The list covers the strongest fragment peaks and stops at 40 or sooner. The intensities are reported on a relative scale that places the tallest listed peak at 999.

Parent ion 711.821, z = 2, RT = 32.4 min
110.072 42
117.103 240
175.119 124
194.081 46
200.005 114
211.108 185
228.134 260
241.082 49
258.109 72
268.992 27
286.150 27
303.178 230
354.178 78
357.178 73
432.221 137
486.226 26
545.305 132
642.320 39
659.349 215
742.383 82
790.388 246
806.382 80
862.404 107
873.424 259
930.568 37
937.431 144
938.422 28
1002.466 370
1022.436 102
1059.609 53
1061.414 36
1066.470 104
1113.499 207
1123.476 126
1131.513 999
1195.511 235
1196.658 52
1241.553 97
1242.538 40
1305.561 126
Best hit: VQEEM(ox)MNLEQR (prob. 70%); alternatively VQEEMM(ox)NLEQR (prob. 25%)
The site of the modification is ambiguous.
Protein match: Lipopolysaccharide biosynthesis protein (FUT82_06845, A0AAE6M6M9) | Protein positions: 256-266 | Neutral mass: 1421.627 Da
Fragment ions, taking the likeliest candidate: 175.119 -> y1 +R, 303.178 -> y2 +Q, 432.221 -> y3 +E, 545.305 -> y4 +L, 659.349 -> y5 +N, 790.388 -> y6 +M, 937.431 -> y7 +M(ox), 1066.470 -> y8 +E, 1195.511 -> y9 +E, 228.134 -> b2 +VQ, 357.178 -> b3 +E, 486.226 -> b4 +E, 286.150 -> y2-NH3, 642.320 -> y5-NH3, 873.424 -> y7-CH4SO, 1002.466 -> y8-CH4SO, 1131.513 -> y9-CH4SO, 1305.561 -> y10-H2O, 211.108 -> b2-NH3, 258.109 -> int. QE

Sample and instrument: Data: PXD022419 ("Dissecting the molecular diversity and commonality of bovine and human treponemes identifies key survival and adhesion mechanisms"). Sample conditions: organism: Treponema phagedenis; material: cell pellet. Peptides were generated by digestion with trypsin. The experiment used Q Exactive as its mass spectrometer.